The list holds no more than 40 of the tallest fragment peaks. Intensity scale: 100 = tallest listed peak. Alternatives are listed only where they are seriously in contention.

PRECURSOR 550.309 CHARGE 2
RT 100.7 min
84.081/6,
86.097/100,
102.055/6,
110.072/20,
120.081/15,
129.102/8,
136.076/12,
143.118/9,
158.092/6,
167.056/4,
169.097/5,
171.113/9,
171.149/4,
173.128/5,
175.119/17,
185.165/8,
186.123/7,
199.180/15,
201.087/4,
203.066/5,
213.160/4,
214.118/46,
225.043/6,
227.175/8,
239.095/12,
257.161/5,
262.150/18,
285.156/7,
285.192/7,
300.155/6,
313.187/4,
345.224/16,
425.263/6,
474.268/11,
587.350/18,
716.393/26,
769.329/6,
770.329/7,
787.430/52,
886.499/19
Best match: GGVVAELEGLR
ID confidence: firm, 99%
Elemental formula: C47H82N14O16; Theoretical neutral mass: 1098.6033 Da; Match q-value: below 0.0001; Observed mass: 1098.603 Da; Residues the ladder does not order: G1-V3, G9-L10
Marked peaks:
86.097 imm L/I
102.055 imm E
143.118 internal VA-CO
158.092 y1-NH3
171.113 internal VA
175.119 y1
186.123 a3
201.087 internal AE
214.118 b3
285.192 a4
300.155 internal VAE
313.187 b4
345.224 y3
474.268 y4
587.350 y5
716.393 y6
787.430 y7
886.499 y8

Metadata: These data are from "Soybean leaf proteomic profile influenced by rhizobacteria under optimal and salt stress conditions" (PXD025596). The sample material stems from Glycine max. Experimental condition: material: leaf; setting: growth chamber, vermiculite; time: 28 days after planting. The protease here was trypsin. The experiment used Q Exactive HF as its mass spectrometer.